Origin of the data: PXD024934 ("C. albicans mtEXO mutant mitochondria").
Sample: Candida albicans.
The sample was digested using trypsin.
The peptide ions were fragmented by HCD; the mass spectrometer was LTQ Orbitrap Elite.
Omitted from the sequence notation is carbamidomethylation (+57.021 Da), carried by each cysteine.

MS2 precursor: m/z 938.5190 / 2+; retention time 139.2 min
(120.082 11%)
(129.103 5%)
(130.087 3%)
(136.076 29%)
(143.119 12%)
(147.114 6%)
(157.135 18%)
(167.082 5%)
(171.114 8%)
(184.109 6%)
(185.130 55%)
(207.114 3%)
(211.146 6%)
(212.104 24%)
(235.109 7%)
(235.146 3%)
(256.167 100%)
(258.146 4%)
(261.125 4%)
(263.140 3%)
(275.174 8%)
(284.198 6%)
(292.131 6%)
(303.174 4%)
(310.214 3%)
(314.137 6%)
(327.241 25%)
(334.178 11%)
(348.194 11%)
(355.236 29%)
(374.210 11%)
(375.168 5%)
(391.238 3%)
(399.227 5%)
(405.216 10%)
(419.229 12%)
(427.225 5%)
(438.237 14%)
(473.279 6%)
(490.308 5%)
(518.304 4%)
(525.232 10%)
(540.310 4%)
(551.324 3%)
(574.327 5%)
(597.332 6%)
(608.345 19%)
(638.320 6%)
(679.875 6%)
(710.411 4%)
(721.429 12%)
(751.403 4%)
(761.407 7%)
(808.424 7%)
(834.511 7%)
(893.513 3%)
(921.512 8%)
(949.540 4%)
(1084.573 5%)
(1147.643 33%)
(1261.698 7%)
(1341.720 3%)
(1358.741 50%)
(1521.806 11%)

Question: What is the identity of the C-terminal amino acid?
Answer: K, that is, lysine.

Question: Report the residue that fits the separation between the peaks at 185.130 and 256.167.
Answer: Observed 71.037, residue mass 71.037, matched to alanine (A).

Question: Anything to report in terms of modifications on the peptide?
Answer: Nope.

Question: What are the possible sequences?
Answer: ALAVYPNPTDILGIYQK (99%)

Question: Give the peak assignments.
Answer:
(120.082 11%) [?]
(129.103 5%) [y1-H2O]
(130.087 3%) [y1-NH3]
(136.076 29%) [immonium Y]
(143.119 12%) [internal-AV-CO]
(147.114 6%) [y1]
(157.135 18%) [a2]
(167.082 5%) [?]
(171.114 8%) [internal-AV]
(184.109 6%) [internal-PN-CO]
(185.130 55%) [b2]
(207.114 3%) [?]
(211.146 6%) [?]
(212.104 24%) [internal-PN]
(235.109 7%) [?]
(235.146 3%) [internal-VY-CO]
(256.167 100%) [b3]
(258.146 4%) [y2-NH3]
(261.125 4%) [internal-YP]
(263.140 3%) [internal-VY]
(275.174 8%) [y2]
(284.198 6%) [internal-LAV]
(292.131 6%) [internal-YQ]
(303.174 4%) [?]
(310.214 3%) [?]
(314.137 6%) [internal-PTD]
(327.241 25%) [a4]
(334.178 11%) [internal-AVY]
(348.194 11%) [?]
(355.236 29%) [b4]
(374.210 11%) [?]
(375.168 5%) [internal-YPN]
(391.238 3%) [?]
(399.227 5%) [internal-DILG]
(405.216 10%) [internal-IYQ]
(419.229 12%) [?]
(427.225 5%) [internal-PTDI]
(438.237 14%) [y3]
(473.279 6%) [?]
(490.308 5%) [a5]
(518.304 4%) [b5]
(525.232 10%) [internal-PNPTD]
(540.310 4%) [internal-PTDIL]
(551.324 3%) [y4]
(574.327 5%) [y10 2+]
(597.332 6%) [internal-PTDILG]
(608.345 19%) [y5]
(638.320 6%) [internal-PNPTDI]
(679.875 6%) [y12 2+]
(710.411 4%) [?]
(721.429 12%) [y6]
(751.403 4%) [?]
(761.407 7%) [y13 2+]
(808.424 7%) [?]
(834.511 7%) [y7]
(893.513 3%) [?]
(921.512 8%) [?]
(949.540 4%) [y8]
(1084.573 5%) [?]
(1147.643 33%) [y10]
(1261.698 7%) [y11]
(1341.720 3%) [y12-NH3]
(1358.741 50%) [y12]
(1521.806 11%) [y13]

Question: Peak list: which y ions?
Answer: y1, y2, y3, y4, y5, y6, y7, y8, y10, y11, y12 and y13.

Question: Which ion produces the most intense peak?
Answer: The peak at m/z 256.167 is the ion b3, which here means the first 3 residues (ALA), charge 1+.

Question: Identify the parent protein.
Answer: Mitochondrial import receptor subunit TOM20 (TOM20, Q5AIA0), residues 111 to 127.

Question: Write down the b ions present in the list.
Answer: b2, b3, b4 and b5.